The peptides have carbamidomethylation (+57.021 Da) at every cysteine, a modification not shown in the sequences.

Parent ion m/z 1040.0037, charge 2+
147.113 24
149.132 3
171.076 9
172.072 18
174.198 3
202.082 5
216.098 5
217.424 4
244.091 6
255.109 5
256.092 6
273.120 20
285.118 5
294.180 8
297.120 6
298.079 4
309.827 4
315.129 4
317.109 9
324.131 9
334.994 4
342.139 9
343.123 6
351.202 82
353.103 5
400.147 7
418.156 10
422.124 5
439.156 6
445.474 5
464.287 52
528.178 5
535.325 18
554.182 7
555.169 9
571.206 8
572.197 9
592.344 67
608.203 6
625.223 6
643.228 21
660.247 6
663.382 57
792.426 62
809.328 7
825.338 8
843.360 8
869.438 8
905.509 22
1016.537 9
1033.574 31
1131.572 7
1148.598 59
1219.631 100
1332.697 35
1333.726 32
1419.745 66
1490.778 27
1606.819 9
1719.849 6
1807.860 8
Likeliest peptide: GNTSNDASLADQIEAGAIGFK (0.99)
Precursor error: +0.6 ppm
Cleavages seen: 18 of 20
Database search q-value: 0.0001
Species: Helicobacter pylori
Residues whose order the peaks leave open: G1-N2, N5-D6
Peak identities: [(147.113, "y1"), (172.072, "b2"), (202.082, "internal-SN"), (216.098, "internal-NT"), (244.091, "internal-DQ"), (255.109, "b3-H2O"), (256.092, "b3-NH3"), (273.120, "b3"), (294.180, "y2"), (315.129, "internal-ADQ"), (317.109, "internal-SND"), (342.139, "b4-H2O"), (343.123, "b4-NH3"), (351.202, "y3"), (418.156, "internal-TSND"), (464.287, "y4"), (535.325, "y5"), (571.206, "b6-H2O"), (572.197, "b6-NH3"), (592.344, "y6"), (643.228, "b7-NH3"), (663.382, "y7"), (792.426, "y8"), (905.509, "y9"), (1016.537, "y10-NH3"), (1033.574, "y10"), (1131.572, "y11-NH3"), (1148.598, "y11"), (1219.631, "y12"), (1332.697, "y13"), (1419.745, "y14"), (1490.778, "y15"), (1719.849, "y17")]

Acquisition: Experimental condition: organism: Helicobacter pylori. Protein digestion was performed with trypsin.